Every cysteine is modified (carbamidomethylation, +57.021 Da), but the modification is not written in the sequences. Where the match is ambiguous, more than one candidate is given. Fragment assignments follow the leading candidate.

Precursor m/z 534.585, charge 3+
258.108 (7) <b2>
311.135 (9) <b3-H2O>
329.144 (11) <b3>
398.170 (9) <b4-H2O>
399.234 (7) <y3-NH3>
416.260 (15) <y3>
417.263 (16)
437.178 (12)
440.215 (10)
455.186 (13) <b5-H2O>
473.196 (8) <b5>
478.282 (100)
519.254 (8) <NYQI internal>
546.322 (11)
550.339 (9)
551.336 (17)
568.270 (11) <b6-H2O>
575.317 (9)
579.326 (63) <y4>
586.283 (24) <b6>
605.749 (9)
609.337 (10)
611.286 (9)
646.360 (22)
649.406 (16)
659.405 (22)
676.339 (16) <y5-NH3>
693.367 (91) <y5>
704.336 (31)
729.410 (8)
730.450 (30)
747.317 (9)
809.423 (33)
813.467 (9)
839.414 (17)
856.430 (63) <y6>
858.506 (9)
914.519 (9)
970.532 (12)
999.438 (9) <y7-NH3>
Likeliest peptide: EQASGLCYNYQIR
Certainty: 0.99
PTMs: only the fixed ones; Monoisotopic mass: 1600.7304 Da; Backbone bonds with an ion: 8 of 12; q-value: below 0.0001; Protein match: Mucin-5AC (MUC5AC, P98088); Location: 1460-1472; Taxon: Homo sapiens; Measured neutral mass: 1600.733 Da

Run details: Species in the dataset: Homo sapiens and Sus scrofa domesticus. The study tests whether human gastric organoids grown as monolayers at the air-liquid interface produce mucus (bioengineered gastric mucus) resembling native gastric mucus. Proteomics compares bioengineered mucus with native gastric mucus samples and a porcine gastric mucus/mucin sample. Protein digestion was performed with trypsin. The experiment used Bruker Daltonics timsTOF series as its mass spectrometer.